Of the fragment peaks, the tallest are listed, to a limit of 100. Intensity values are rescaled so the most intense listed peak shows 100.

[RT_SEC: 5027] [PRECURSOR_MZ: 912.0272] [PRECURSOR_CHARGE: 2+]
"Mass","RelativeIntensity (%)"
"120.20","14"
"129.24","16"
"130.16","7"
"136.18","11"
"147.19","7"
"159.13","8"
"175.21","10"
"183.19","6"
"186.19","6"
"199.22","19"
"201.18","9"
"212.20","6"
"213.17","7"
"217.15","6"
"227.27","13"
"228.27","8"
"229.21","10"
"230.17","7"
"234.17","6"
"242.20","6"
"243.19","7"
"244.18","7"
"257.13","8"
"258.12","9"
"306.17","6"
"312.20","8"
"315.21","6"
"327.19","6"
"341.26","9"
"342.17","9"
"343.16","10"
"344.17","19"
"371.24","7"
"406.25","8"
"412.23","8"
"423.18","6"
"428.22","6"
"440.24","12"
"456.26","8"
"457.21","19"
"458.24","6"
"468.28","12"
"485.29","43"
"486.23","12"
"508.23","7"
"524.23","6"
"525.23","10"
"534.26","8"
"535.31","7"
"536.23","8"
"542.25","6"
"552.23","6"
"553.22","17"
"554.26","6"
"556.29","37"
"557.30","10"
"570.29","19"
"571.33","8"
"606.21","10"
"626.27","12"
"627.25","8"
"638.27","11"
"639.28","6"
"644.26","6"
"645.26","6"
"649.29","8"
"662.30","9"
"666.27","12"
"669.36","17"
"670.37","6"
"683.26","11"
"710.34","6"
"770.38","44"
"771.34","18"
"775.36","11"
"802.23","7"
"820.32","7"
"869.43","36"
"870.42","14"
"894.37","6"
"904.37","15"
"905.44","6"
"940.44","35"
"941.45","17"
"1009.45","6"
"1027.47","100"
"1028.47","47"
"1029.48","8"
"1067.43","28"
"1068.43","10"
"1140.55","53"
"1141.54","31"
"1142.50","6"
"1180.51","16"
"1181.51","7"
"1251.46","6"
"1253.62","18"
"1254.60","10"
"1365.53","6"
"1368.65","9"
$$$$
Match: ILNNDLLSAVTLAPNVR (confident, 99%)
PTMs: none | Formula: C80H139N23O25 | Error: +4.7 ppm | Share of listed intensity explained: 56% | Backbone bonds with an ion: 13 of 16 | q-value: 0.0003 | Source protein: Uncharacterized protein (A0A913X7I8) | Species: Exaiptasia diaphana | Residues whose order the peaks leave open: P14-V16
Ions assigned: 175.21 (y1), 485.29 (y4), 556.29 (y5), 669.36 (y6), 770.38 (y7), 869.43 (y8), 940.44 (y9), 1027.47 (y10), 1140.55 (y11), 1253.62 (y12), 1368.65 (y13), 227.27 (b2), 341.26 (b3), 570.29 (b5), 683.26 (b6), 257.13 (y2-NH3), 371.24 (y3-NH3), 468.28 (y4-NH3), 1009.45 (y10-H2O), 552.23 (b5-H2O), 553.22 (b5-NH3), 666.27 (b6-NH3), 199.22 (a2), 542.25 (a5), 486.23 (y4 iso1), 554.26 (b5-NH3 iso1), 557.30 (y5 iso1), 571.33 (b5 iso1), 670.37 (y6 iso1), 771.34 (y7 iso1), 870.42 (y8 iso1), 941.45 (y9 iso1), 1028.47 (y10 iso1), 1141.54 (y11 iso1), 1254.60 (y12 iso1)

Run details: Derived from Exaiptasia diaphana. Recorded for this sample: material: host tissue fraction (symbionts removed). Protease: trypsin. Acquisition: HCD on Orbitrap Fusion Lumos. The fragment scans are low resolution (about ±0.5 m/z).